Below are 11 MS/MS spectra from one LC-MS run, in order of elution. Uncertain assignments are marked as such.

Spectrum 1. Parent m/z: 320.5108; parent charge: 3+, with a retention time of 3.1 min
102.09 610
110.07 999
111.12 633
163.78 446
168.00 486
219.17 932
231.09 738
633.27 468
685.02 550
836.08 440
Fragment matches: 633.27 -> y5
Peptide candidates:
1) VVKEEEAR (0.40)
Precursor neutral mass: 958.511 Da

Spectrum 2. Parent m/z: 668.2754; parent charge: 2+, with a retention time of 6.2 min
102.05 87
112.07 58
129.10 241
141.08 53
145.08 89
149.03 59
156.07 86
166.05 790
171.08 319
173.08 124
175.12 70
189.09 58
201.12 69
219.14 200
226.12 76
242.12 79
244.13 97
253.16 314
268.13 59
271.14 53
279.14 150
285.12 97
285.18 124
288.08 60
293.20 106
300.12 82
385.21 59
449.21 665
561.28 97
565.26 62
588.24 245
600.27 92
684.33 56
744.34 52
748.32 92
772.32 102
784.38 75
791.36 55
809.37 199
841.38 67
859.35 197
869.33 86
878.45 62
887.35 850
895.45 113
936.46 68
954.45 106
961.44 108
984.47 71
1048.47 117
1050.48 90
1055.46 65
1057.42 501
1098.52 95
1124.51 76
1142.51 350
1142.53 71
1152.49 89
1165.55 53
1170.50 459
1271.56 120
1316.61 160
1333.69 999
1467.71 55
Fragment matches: no assignments
Peptide candidates: none found
Precursor neutral mass: 1334.536 Da

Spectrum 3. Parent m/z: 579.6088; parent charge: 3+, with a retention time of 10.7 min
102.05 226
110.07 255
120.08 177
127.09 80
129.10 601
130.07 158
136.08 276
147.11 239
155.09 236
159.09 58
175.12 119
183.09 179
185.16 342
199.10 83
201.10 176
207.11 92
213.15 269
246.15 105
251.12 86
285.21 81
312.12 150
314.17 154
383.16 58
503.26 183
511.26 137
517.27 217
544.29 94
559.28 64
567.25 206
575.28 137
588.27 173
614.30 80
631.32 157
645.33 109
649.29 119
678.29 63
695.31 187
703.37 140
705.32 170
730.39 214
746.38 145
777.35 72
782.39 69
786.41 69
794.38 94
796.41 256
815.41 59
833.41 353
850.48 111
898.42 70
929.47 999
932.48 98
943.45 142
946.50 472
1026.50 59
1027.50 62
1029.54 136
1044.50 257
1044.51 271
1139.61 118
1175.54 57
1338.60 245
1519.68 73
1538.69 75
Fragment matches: 110.07 -> H immonium; 120.08 -> F immonium; 175.12 -> y1; 503.26 -> y5-CH4SO; 567.25 -> y5; 614.30 -> b11++; 631.32 -> y6-CH4SO; 678.29 -> y6-NH3; 695.31 -> y6; 730.39 -> y7-CH4SO; 777.35 -> y7-NH3; 794.38 -> y7; 796.41 -> b7; 943.45 -> b8
Peptide candidates:
1) LQHVNFGM(+15.99)VQGM(+15.99)STR (0.90)
Calculated monoisotopic mass: 1735.8134 Da; Precursor neutral mass: 1735.805 Da

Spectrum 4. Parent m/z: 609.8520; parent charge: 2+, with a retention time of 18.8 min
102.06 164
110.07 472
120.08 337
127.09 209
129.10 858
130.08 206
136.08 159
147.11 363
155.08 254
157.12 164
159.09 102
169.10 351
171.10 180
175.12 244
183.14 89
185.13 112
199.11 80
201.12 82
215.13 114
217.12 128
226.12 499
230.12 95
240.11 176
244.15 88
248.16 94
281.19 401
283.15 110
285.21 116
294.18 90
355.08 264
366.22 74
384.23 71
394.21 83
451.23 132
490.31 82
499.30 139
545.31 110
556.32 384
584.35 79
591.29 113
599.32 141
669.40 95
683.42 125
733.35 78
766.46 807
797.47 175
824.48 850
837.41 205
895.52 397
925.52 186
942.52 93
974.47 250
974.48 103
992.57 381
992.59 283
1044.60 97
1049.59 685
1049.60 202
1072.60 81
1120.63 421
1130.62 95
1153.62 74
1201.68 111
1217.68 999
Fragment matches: 120.08 -> F immonium; 294.18 -> y2; 584.35 -> b5; 683.42 -> b6; 797.47 -> b7; 925.52 -> b8; 1044.60 -> y9-H2O; 1072.60 -> b9
Peptide candidates:
1) RNILSVNQFK (0.60)
Precursor neutral mass: 1217.689 Da

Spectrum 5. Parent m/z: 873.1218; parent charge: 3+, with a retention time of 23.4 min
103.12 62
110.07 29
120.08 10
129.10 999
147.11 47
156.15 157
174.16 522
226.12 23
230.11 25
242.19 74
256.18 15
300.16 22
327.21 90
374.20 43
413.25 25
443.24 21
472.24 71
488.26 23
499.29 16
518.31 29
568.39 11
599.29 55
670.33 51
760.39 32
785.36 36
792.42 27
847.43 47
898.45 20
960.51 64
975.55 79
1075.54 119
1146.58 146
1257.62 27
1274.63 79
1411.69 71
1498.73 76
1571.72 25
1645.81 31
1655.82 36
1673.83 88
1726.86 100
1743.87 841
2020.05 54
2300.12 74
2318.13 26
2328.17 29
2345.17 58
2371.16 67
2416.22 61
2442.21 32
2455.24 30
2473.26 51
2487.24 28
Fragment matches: no assignments
Peptide candidates: none found
Precursor neutral mass: 2616.344 Da

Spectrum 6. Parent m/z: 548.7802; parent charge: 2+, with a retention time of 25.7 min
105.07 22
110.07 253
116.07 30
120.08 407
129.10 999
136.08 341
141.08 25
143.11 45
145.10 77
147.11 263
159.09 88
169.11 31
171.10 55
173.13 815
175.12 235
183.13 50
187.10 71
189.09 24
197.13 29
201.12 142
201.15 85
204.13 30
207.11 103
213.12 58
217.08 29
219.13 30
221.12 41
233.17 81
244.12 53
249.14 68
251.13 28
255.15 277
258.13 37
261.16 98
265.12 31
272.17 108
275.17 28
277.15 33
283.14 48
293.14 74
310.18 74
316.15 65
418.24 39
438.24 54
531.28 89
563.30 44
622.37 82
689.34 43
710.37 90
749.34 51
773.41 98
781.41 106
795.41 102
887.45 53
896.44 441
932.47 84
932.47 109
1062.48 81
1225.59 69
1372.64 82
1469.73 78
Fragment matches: 120.08 -> F immonium; 129.10 -> y1-H2O; 147.11 -> y1; 173.13 -> a2; 201.12 -> b2; 316.15 -> b3; 563.30 -> y5; 710.37 -> y6; 781.41 -> y7; 896.44 -> y8
Peptide candidates:
1) SIDAFDSTIK (0.80)
Precursor neutral mass: 1095.546 Da

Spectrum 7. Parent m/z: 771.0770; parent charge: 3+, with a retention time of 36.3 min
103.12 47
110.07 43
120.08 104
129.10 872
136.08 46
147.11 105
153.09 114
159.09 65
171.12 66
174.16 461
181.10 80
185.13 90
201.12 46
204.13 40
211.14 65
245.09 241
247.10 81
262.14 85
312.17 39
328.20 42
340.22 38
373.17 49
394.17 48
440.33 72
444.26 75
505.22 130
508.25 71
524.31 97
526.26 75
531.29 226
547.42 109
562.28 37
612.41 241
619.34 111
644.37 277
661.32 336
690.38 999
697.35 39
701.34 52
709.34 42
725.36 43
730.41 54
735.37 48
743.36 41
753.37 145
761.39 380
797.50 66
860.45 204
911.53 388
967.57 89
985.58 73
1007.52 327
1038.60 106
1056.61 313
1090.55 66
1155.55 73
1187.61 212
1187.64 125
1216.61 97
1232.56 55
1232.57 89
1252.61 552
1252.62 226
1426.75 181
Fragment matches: no assignments
Peptide candidates: no peptide assigned
Precursor neutral mass: 2310.209 Da

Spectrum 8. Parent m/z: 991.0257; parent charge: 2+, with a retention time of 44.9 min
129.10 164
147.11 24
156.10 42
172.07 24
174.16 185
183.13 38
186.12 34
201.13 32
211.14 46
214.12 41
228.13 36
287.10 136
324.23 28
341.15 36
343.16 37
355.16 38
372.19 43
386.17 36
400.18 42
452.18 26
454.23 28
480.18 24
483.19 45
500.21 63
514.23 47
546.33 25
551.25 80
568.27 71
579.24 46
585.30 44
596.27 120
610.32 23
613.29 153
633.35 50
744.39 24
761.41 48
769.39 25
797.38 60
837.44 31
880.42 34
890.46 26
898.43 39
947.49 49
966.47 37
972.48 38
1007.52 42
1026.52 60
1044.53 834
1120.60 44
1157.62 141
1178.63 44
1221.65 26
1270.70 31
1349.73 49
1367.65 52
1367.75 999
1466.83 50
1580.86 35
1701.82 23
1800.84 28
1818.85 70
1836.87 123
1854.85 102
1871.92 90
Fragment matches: no assignments
Peptide candidates: no confident match
Precursor neutral mass: 1980.037 Da
Several fragments fit a peptide of similar m/z: GNDINVPLLPGEQSGQLTK (2+, m/z 990.52): 172.07 -> b2; 287.10 -> b3; 514.23 -> b5; 546.33 -> y5; 613.29 -> b6; 761.41 -> y7; 890.46 -> y8; 947.49 -> y9; 1044.53 -> y10; 1157.62 -> y11; 1270.70 -> y12; 1367.75 -> y13; 1466.83 -> y14; 1580.86 -> y15

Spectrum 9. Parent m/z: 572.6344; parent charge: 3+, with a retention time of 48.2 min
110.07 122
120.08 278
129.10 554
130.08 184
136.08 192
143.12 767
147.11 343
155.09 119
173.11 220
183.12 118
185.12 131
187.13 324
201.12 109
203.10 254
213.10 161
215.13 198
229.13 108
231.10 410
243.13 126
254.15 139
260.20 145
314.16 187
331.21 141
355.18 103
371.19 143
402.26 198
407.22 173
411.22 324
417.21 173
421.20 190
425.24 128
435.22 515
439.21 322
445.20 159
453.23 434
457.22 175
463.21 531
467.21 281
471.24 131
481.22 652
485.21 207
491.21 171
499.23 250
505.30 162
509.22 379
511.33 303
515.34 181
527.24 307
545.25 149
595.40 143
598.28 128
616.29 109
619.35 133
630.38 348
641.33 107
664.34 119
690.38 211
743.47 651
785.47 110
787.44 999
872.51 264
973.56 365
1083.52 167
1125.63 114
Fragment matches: 545.25 -> b6; 598.28 -> b7-H2O; 616.29 -> b7; 619.35 -> y5; 690.38 -> y6; 787.44 -> y7
Peptide candidates:
1) ATETAAAVDVPALEMVK (0.90)
Calculated monoisotopic mass: 1714.8811 Da; Precursor neutral mass: 1714.881 Da

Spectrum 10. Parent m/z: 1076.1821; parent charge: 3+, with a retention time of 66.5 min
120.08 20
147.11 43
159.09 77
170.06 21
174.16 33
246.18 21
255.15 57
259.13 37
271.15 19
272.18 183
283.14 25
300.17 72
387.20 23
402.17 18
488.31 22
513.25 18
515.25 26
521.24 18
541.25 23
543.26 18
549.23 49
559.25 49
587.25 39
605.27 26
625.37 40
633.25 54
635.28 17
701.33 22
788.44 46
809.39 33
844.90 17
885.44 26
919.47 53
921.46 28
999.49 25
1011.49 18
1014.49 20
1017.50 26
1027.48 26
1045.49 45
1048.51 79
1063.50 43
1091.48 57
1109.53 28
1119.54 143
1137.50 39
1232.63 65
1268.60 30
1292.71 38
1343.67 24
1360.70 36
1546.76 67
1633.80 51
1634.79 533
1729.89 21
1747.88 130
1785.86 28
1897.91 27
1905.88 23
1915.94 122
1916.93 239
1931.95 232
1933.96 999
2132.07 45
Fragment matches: no assignments
Peptide candidates: unidentified
Precursor neutral mass: 3225.524 Da

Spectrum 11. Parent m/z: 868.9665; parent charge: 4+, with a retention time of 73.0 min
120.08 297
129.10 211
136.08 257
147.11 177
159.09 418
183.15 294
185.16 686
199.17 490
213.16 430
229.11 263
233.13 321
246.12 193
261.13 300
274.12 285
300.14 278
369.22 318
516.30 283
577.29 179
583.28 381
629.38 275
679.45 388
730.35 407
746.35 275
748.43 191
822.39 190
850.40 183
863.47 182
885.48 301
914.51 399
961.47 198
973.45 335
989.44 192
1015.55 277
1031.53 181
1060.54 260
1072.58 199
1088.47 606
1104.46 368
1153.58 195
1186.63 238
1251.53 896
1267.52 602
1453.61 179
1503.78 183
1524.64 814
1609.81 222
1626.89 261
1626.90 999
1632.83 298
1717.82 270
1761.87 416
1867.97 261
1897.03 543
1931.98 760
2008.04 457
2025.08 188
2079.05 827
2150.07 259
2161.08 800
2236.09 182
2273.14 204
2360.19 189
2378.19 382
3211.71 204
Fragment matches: 147.11 -> y1; 233.13 -> a2; 261.13 -> b2; 577.29 -> b10++; 1153.58 -> b10; 1626.90 -> y14; 1897.03 -> y17; 2025.08 -> y18
Peptide candidates:
1) M(+15.99)LAQLIEHNSPVVQGNVPEIVDHVIQALHQK (0.60)
Precursor neutral mass: 3471.837 Da

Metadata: The protein sample was treated with trypsin for digestion.